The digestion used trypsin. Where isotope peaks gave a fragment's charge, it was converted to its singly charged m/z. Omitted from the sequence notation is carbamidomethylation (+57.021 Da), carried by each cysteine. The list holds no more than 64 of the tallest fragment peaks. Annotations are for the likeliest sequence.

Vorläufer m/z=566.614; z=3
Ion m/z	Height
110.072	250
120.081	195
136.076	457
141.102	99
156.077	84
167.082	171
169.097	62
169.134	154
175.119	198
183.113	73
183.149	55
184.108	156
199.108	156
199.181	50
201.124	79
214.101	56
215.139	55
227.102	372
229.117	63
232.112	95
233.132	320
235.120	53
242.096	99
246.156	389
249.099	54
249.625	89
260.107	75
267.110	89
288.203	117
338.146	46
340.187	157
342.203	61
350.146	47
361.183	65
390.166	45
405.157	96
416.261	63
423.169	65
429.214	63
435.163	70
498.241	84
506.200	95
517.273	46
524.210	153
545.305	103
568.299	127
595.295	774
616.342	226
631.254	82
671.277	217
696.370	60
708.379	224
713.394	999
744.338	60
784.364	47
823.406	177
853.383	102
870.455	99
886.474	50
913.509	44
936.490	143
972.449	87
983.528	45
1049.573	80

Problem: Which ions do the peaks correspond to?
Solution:
595.295,y5
136.076,imm Y
246.156,y2
110.072,imm H
708.379,y6
175.119,y1
823.406,y7
340.187,int. PEI
936.490,y8
568.299,int. PEILD
242.096,b2-H2O
405.157,b3-H2O
232.112,a2
249.625,y4++
972.449,b8-H2O
498.241,y4
631.254,b5-H2O
1049.573,y9
260.107,b2
423.169,b3
361.183,y3
342.203,int. ILD
744.338,b6-H2O
350.146,int. PHD
390.166,int. YPE

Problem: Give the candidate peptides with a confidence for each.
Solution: QMYPEILDIPHDAR - 0.99

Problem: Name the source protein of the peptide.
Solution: SFRICE_000085 (SFRICE_000085, A0A2H1X2V4, Spodoptera frugiperda), residues 92 to 105 (not unique: other genes encoding it, 2).